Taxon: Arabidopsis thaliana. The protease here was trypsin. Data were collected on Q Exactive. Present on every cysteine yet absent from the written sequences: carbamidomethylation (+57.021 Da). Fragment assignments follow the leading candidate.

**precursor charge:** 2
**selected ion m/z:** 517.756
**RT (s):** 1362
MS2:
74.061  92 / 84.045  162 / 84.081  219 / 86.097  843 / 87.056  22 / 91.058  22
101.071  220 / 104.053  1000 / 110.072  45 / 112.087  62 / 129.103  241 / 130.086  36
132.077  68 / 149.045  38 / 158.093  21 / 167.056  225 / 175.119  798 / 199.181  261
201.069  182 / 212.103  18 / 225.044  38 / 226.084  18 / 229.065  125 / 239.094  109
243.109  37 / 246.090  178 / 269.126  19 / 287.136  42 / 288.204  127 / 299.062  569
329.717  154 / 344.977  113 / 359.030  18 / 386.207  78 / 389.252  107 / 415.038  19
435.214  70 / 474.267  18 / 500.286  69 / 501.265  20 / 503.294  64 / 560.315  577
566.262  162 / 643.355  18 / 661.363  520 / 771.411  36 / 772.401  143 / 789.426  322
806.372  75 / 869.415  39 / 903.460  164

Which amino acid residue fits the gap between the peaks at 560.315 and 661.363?
The gap amounts to 101.048; the matching residue is threonine (T) at residue mass 101.048.

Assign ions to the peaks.
175.119: y_1
288.204: y_2
389.252: y_3
503.294: y_4
560.315: y_5
661.363: y_6
789.426: y_7
903.460: y_8
246.090: b_2
158.093: y_1-17
643.355: y_6-18
771.411: y_7-18
772.401: y_7-17
386.207: y_7-18^2
229.065: b_2-17
243.109: internal NQ
269.126: internal QTG-18
287.136: internal QTG
74.061: T immonium
84.045: Q-17 immonium
86.097: L/I immonium
87.056: N immonium
101.071: Q immonium
104.053: M immonium
112.087: R-17 immonium

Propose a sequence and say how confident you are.
MNQTGNTIR [high, 99%]

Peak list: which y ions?
y1, y2, y3, y4, y5, y6, y7 and y8.

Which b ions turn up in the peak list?
b2.

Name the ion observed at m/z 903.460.
That peak, m/z 903.460, is y_8: the last 8 residues (NQTGNTIR), charge 1+.